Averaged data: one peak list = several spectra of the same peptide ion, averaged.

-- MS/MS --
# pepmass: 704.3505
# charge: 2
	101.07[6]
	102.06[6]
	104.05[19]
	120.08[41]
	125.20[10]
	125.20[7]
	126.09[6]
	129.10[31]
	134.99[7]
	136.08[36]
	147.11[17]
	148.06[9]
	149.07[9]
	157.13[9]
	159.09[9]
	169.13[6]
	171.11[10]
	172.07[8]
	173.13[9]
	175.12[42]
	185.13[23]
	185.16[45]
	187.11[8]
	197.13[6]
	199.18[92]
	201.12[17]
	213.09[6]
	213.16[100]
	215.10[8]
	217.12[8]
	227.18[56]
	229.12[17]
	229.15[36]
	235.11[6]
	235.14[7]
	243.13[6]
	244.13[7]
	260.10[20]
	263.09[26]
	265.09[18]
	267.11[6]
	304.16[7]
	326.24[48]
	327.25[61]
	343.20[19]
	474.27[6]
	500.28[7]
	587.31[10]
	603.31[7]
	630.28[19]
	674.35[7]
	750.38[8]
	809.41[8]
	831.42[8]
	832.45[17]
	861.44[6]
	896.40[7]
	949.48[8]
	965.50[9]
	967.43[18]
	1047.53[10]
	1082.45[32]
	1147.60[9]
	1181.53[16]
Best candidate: LLVDAC(carb)YSPVER
ID confidence: 99%
Calculated monoisotopic mass: 1406.6864 Da; Bond coverage: 9 of 11; Protein: DNA-directed RNA polymerase subunit alpha (rpoA, P0A7Z4); Protein's organism: Escherichia coli; Order not shown by the fragments: P9-V10
Fragment annotation: 175.12 (y1), 304.16 (y2), 500.28 (y4), 587.31 (y5), 750.38 (y6), 896.40 (y7), 967.43 (y8), 1082.45 (y9), 1181.53 (y10), 227.18 (b2), 326.24 (b3), 199.18 (a2), 102.06 (immonium E), 136.08 (immonium Y)

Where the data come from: The biological source of the sample is Escherichia coli. Fragmentation used: HCD.